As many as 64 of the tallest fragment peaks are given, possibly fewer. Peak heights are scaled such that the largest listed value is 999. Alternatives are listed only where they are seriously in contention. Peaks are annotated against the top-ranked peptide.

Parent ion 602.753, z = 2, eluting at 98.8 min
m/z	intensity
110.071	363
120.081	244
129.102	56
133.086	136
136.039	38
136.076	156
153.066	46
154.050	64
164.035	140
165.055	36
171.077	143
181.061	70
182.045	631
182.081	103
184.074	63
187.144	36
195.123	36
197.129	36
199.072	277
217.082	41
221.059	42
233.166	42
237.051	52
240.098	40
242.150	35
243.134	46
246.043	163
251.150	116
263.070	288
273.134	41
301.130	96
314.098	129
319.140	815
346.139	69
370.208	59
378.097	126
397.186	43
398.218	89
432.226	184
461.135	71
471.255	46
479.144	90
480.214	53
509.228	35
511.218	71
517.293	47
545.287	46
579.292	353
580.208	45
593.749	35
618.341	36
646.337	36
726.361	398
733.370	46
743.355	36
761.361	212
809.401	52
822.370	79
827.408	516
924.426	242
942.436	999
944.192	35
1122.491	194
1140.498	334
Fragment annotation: 182.081 is y1 +Y; 319.140 is y2 +H; 432.226 is y3 +L; 579.292 is y4 +F; 726.361 is y5 +F; 827.408 is y6 +T; 942.436 is y7 +D; 263.070 is b2 +DM[+15.9949]; 378.097 is b3 +D; 479.144 is b4 +T; 301.130 is y2-H2O; 809.401 is y6-H2O; 924.426 is y7-H2O; 199.072 is b2-CH4SO; 314.098 is b3-CH4SO; 461.135 is b4-H2O; 822.370 is b7-CH4SO; 593.749 is p-H2O²⁺; 217.082 is internal DT; 251.150 is internal LH; 398.218 is internal FLH; 511.218 is internal DTFF; 545.287 is internal FFLH; 110.071 is Imm-H; 120.081 is Imm-F; 136.076 is Imm-Y
Peptide candidates:
* DM[+15.9949]DTFFLHY (confidence 0.99)
Modifications: oxidation on M2 | Intensity explained: 64% | Cleavages seen: 7 of 8 | From protein: Transient receptor potential cation channel subfamily A member 1 (TRPA1, O75762) | Location: 61-69 | Species: Homo sapiens | Order taken from the database: D1-M2

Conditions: The sample derives from Homo sapiens. HLA class I immunopeptidomics of primary colorectal tumours was combined with matched RNA-seq. The aim was to find tumour-associated and aberrantly expressed tumour-specific antigens, and to test whether microsatellite-stable tumours are antigen poor compared with microsatellite-unstable ones. Each tumour gave one immunoprecipitation, injected twice. Sample details: material: primary tumor tissue (colon); clinical group: colorectal adenocarcinoma; extract: HLA class I peptides (W6/32 immunoprecipitation). Prep note: protease digestion skipped. Mass spectrometer used: Orbitrap Ascend.